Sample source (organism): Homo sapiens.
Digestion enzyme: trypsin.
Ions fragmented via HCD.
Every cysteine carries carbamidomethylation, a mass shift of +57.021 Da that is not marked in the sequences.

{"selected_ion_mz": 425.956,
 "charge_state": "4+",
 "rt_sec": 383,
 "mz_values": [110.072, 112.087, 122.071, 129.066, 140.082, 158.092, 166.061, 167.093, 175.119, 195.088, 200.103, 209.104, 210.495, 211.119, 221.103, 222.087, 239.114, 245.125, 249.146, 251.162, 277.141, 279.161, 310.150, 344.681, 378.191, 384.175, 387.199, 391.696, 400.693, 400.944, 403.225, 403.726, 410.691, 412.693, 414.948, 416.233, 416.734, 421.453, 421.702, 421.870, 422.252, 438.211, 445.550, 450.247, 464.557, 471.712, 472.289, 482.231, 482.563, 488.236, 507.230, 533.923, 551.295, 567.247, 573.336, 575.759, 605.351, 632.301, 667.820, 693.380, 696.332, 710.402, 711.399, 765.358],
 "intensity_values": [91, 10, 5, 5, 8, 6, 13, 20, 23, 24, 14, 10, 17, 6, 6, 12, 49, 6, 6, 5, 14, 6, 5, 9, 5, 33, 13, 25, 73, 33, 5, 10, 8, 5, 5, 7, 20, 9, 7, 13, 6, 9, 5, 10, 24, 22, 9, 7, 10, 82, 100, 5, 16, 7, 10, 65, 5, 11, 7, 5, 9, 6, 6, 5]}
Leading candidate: THAGALHACPHCGRR (confidence 0.99)
Formula: C68H109N29O19S2 | Calculated monoisotopic mass: 1699.7896 Da | Matched intensity: 73% | Protein: Zinc finger and BTB domain-containing protein 9 (ZBTB9, Q96C00) | Stretches of unproven order: P10-R14
Peaks accounted for:
110.072,immonium H
112.087,immonium R-NH3
129.066,int AG
158.092,y1-NH3
175.119,y1
200.103,int AGA
209.104,int HA
211.119,a2
221.103,b2-H2O
239.114,b2
310.150,b3
344.681,b7++
384.175,y9+++
391.696,y6++
400.693,y14++++
400.944,y14++++ M+1
421.453,precursor-H2O++++
421.702,precursor-NH3++++
421.870,y10+++
438.211,b5
445.550,y11+++
464.557,y12+++
471.712,y7++
488.236,y13+++
507.230,y8++
533.923,y14+++
551.295,b6
567.247,y9-NH3++
575.759,y9++
632.301,y10++
667.820,y11++
696.332,y12++
765.358,y6-NH3